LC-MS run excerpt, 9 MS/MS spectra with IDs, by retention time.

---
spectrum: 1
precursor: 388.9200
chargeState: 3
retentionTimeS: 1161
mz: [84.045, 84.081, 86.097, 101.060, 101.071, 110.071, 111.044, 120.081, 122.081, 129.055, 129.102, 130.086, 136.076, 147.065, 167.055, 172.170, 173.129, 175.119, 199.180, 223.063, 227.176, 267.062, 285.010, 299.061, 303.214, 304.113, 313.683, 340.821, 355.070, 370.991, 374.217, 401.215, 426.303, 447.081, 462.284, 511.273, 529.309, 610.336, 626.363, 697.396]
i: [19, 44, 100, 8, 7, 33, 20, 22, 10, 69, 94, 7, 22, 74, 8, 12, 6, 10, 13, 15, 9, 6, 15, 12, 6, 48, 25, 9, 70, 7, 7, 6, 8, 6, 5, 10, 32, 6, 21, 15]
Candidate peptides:
1. IKIIAPPERK, probability 90%
Ions assigned:
303.214,y2 +RK
529.309,y4 +PE
626.363,y5 +P
313.683,y5^2
697.396,y6 +A
462.284,y8^2 +II
129.102,y1-H2O
130.086,y1-NH3
426.303,int(KIIA)
84.045,imm(E-H2O)
84.081,imm(K-NH3)
86.097,imm(L/I)

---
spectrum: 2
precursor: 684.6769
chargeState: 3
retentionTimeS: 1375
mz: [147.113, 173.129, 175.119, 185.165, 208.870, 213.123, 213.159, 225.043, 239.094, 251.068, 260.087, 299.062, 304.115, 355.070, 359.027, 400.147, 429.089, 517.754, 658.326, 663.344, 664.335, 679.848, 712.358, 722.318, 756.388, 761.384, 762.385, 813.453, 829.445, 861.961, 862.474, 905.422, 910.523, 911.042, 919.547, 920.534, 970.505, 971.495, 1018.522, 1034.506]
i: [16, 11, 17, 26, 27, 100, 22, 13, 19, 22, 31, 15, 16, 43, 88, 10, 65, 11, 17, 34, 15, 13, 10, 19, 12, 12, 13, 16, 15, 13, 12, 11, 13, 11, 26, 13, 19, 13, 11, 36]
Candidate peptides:
1. SGDASIVKM[+15.9949]IPSKPM[+15.9949]CVEK, probability 90%
Ions assigned:
147.113,y1 +K
722.318,y6
1034.506,y9 +PSK
517.754,y9^2
761.384,y13^2
260.087,b3 +SGD
905.422,b9
1018.522,b10 +I
658.326,y6-CH4SO
970.505,y9-CH4SO
400.147,b5-H2O
663.344,prec-CH4SO^3

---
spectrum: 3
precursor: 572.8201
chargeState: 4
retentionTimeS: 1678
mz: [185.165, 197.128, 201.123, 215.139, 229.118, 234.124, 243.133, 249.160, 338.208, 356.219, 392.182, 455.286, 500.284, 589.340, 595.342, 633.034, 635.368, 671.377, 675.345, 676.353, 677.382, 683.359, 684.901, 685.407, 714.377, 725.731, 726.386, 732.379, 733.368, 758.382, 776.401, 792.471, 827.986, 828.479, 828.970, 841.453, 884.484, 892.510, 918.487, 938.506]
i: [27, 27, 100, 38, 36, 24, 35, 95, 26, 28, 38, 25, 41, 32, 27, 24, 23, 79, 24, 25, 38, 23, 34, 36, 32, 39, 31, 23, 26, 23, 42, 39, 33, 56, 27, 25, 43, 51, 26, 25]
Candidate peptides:
1. LYDIEASKVNTLIRPDGQKK, probability 90%
Ions assigned:
828.479,y7
635.368,y11^2
684.901,y12^2 +V
792.471,y14^2 +SK
827.986,y15^2 +A
892.510,y16^2 +E
595.342,y16^3
633.034,y17^3 +I
671.377,y18^3 +D
725.731,y19^3 +Y
392.182,b3 +LYD
249.160,a2
685.407,y12^2 13C

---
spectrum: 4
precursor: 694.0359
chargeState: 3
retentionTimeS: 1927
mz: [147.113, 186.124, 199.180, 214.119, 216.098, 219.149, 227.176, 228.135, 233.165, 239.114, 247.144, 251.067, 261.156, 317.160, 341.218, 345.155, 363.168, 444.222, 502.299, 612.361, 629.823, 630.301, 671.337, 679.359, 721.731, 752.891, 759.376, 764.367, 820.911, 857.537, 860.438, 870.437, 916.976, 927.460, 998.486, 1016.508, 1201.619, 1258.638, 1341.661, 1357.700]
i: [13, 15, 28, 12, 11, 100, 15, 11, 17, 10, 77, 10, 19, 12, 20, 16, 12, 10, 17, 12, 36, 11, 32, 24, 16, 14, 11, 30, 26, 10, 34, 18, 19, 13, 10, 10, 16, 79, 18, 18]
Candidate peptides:
1. IINVIGEPIDERGPVDTDK, probability 90%
Ions assigned:
147.113,y1 +K
1016.508,y9
1341.661,y12 +PID
671.337,y12^2
764.367,y14^2 +GE
820.911,y15^2 +I
870.437,y16^2 +V
927.460,y17^2 +N
227.176,b2 +II
341.218,b3 +N
998.486,y9-H2O
199.180,a2

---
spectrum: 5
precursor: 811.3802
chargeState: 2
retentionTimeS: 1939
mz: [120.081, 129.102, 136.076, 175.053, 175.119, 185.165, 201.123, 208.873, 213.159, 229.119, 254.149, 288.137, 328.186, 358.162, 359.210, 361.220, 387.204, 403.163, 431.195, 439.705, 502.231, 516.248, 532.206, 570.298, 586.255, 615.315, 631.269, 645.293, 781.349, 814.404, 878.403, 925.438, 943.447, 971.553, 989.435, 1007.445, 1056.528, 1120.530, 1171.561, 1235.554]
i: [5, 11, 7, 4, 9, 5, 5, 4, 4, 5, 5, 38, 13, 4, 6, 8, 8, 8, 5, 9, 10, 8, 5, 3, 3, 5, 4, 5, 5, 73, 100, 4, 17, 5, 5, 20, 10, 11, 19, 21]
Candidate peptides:
1. ACLVDLEPGTM[+15.9949]DSVR, probability 90%
Ions assigned:
175.119,y1 +R
361.220,y3 +SV
781.349,y7
878.403,y8 +P
439.705,y8^2
1007.445,y9 +E
1120.530,y10 +L
1235.554,y11 +D
175.053,b2 +AC
288.137,b3 +L
387.204,b4 +V
502.231,b5 +D
615.315,b6 +L
814.404,y8-CH4SO
431.195,y8-NH3^2
943.447,y9-CH4SO
989.435,y9-H2O
1056.528,y10-CH4SO
1171.561,y11-CH4SO
359.210,a4
185.165,int(LV-CO)
201.123,int(DL-CO)
213.159,int(LV)
229.119,int(DL)
328.186,int(LVD)
358.162,int(DLE)
403.163,int(PGTM[+15.9949])

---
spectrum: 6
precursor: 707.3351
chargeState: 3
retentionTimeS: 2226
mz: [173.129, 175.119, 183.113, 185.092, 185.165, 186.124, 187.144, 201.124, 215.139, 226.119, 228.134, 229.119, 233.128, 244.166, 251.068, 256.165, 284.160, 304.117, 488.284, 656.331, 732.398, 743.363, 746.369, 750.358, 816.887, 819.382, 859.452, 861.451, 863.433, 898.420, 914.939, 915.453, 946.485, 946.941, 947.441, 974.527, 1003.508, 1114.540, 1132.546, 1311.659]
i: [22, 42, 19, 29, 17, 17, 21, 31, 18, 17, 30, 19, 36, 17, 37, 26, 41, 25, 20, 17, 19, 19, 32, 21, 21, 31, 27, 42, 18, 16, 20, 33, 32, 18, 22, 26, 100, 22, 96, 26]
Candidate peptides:
1. INPYM[+15.9949]SSPCHIEMILAER, probability 90%
Ions assigned:
175.119,y1 +R
488.284,y4 +LAE
732.398,y6 +MI
861.451,y7 +E
974.527,y8 +I
1311.659,y11 +PCH
656.331,y11^2
743.363,y13^2 +SS
816.887,y14^2 +M[+15.9949]
898.420,y15^2 +Y
946.941,y16^2 +P
228.134,b2 +IN
914.939,y16-CH4SO^2
947.441,y16^2 13C

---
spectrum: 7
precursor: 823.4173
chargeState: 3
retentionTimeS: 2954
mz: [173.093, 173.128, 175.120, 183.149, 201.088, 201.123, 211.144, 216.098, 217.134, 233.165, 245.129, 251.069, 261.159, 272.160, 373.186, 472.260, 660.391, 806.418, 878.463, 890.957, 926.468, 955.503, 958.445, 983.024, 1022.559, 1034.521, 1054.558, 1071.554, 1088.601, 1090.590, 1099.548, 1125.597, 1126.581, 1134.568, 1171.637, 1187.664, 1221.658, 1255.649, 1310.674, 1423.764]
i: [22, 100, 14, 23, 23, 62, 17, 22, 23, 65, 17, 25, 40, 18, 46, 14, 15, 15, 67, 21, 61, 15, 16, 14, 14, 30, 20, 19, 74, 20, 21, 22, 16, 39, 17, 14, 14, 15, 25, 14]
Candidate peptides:
1. SIAECLADELINAAKGSSNSYAIK, probability 90%
Ions assigned:
926.468,y9
1054.558,y10 +K
1125.597,y11 +A
1310.674,y13 +NA
1423.764,y14 +I
890.957,y17^2 +DEL
983.024,y19^2 +LA
1034.521,y20^2 +C
1134.568,y22^2 +AE
201.123,b2 +SI
272.160,b3 +A
173.128,a2

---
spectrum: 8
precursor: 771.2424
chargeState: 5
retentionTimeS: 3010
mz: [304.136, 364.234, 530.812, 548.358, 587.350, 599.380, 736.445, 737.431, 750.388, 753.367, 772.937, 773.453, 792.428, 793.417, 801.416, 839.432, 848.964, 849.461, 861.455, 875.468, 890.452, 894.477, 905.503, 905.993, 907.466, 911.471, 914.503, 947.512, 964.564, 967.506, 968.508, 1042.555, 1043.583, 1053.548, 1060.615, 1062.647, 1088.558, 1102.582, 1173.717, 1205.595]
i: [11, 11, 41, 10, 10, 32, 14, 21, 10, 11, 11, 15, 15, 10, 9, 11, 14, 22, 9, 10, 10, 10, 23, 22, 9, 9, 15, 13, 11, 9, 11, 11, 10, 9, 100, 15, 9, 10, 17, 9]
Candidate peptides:
1. HILLAVANDEELHQLLKGVTIASGGVLPNIHPELLK, probability 90%
Ions assigned:
599.380,y5
736.445,y6 +H
1060.615,y9 +PNI
530.812,y9^2
1173.717,y10 +L
587.350,y10^2
737.431,y14^2
772.937,y15^2 +A
364.234,b3 +HIL
548.358,b5 +LA
1205.595,b11
792.428,b14^2 +LHQ
848.964,b15^2 +L
905.503,b16^2 +L
1043.583,y9-NH3
849.461,b15^2 13C

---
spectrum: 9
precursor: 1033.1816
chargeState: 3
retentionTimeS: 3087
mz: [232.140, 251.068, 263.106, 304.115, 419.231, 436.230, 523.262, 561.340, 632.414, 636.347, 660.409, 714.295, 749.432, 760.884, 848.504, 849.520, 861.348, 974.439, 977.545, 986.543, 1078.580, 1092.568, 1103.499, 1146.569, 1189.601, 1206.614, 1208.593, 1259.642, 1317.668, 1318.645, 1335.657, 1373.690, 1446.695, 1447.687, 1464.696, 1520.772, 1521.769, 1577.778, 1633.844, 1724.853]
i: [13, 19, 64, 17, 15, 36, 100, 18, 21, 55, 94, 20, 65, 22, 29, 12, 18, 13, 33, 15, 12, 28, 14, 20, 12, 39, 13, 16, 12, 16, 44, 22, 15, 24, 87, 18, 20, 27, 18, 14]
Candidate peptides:
1. KITAFVPNDGCLNFIEENDEVLISGFGR, probability 90%
Ions assigned:
232.140,y2 +GR
436.230,y4 +GF
523.262,y5 +S
636.347,y6 +I
749.432,y7 +L
848.504,y8 +V
977.545,y9 +E
1092.568,y10 +D
1206.614,y11 +N
1335.657,y12 +E
1464.696,y13 +E
1577.778,y14 +I
1724.853,y15 +F
561.340,b5
660.409,b6 +V
986.543,b9 +PND
1146.569,b11 +GC
1259.642,b12 +L
1373.690,b13 +N
1520.772,b14 +F
760.884,b14^2
1633.844,b15 +I
1318.645,y12-NH3
1446.695,y13-H2O
1447.687,y13-NH3
632.414,a6
419.231,int(TAFV)
1521.769,b14 13C

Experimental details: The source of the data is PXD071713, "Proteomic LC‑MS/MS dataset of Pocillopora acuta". This sample is of Pocillopora acuta origin. The study asks which coral proteins change at the onset of metamorphosis, from swimming planula to the metamorphosis-committed settler (stage 4). Pools of larvae from distinct brooding Pocillopora acuta parent colonies were sampled at both stages to consider maternal carry-over effects. Recorded for this sample: material: whole larvae (pool of 10); time: planula larva. The digesting enzyme was trypsin. MS2 spectra: HCD, acquired on Q Exactive HF.